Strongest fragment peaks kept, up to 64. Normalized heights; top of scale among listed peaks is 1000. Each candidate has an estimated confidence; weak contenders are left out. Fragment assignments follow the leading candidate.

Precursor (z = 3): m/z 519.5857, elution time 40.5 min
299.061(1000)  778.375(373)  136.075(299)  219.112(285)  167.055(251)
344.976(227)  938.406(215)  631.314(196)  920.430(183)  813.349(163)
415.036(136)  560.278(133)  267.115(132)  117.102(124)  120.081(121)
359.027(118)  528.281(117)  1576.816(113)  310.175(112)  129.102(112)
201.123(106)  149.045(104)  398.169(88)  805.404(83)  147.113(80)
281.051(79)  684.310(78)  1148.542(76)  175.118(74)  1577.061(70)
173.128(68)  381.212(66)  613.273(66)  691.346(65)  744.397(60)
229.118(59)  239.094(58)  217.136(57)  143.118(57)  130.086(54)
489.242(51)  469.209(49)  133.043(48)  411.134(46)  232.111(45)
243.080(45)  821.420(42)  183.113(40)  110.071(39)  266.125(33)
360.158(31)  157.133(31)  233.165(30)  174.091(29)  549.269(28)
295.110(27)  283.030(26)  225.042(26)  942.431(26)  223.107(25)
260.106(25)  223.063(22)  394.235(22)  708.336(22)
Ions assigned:
y1: 175.118
y4: 489.242
y5: 560.278
y6: 631.314
y7: 744.397
b2: 266.125
b5: 613.273
b6: 684.310
b7: 813.349
b7-H2O++: 398.169
imm. H: 110.071
imm. F: 120.081
Rank 1: HQAFEAELAANAER
Confidence: confident, 99%
Mods: none
Bond coverage: 8 of 13
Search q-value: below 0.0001
Residues whose order the peaks leave open: H1-Q2, A3-E5, N11-E13

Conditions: Sampled organism(s): Schistosoma mansoni. The protein sample was treated with trypsin for digestion. Acquisition instrument: Q Exactive HF.